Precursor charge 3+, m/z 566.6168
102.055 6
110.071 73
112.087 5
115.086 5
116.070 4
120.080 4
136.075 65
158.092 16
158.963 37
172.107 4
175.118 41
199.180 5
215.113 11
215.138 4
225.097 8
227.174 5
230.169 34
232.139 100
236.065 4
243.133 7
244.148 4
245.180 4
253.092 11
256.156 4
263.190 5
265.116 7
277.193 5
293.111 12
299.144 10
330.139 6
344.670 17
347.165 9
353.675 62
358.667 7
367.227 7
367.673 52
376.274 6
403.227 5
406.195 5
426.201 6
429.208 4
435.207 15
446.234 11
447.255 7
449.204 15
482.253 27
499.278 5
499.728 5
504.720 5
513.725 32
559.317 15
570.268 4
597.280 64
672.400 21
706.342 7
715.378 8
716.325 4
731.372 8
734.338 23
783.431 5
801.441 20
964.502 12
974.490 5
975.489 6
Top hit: (tmt)-HDDHYELIVDGR
Reliability: very strong
Alternatives: none close
Chemical formula: C71[13C]4H113N20[15N]O24 | Monoisotopic mass: 1696.8372 Da | Precursor error: -5.1 ppm | Intensity explained: 77% | Protein: Transcriptional regulator Kaiso (Zbtb33, Q8BN78) | Location: 478-489 | Species: Mus musculus | Measured neutral mass: 1696.829 Da | Order taken from the database: none
Ions assigned:
175.118,y1+
232.139,y2+
347.165,y3+
446.234,y4+
559.317,y5+
672.400,y6+
801.441,y7+
964.502,y8+
367.227,b1+
482.253,b2+
597.280,b3+
299.144,b3++
734.338,b4+
367.673,b4++
449.204,b5++
513.725,b6++
570.268,b7++
158.092,y1-NH3+
215.113,y2-NH3+
330.139,y3-NH3+
429.208,y4-NH3+
783.431,y7-H2O+
716.325,b4-H2O+
358.667,b4-H2O++
504.720,b6-H2O++
706.342,a4+
199.180,internal-LI-CO
215.138,internal-EL-CO
225.097,internal-DH-CO
227.174,internal-LI
243.133,internal-EL
253.092,internal-DH
265.116,internal-YE-CO
293.111,internal-YE
406.195,internal-YEL
102.055,E immonium
110.071,H immonium
112.087,R-NH3 immonium
136.075,Y immonium
230.169,cleaved tag

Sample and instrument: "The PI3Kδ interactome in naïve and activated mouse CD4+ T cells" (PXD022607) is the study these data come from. The biological material was derived from Mus musculus. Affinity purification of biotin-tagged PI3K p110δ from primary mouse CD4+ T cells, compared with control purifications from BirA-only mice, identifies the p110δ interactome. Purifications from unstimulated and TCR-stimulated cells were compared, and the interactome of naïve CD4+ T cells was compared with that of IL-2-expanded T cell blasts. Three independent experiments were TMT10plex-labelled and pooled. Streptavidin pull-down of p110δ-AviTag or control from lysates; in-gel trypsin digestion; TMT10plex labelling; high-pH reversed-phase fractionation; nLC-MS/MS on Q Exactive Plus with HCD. Conditions of this sample: material: CD4+ T cell blasts; extract: streptavidin affinity purification; mixed: p110δ-AviTag vs control pull-down, unstimulated vs TCR-stimulated. Cleaved with trypsin. MS instrument: Q Exactive Plus | fragmentation: HCD.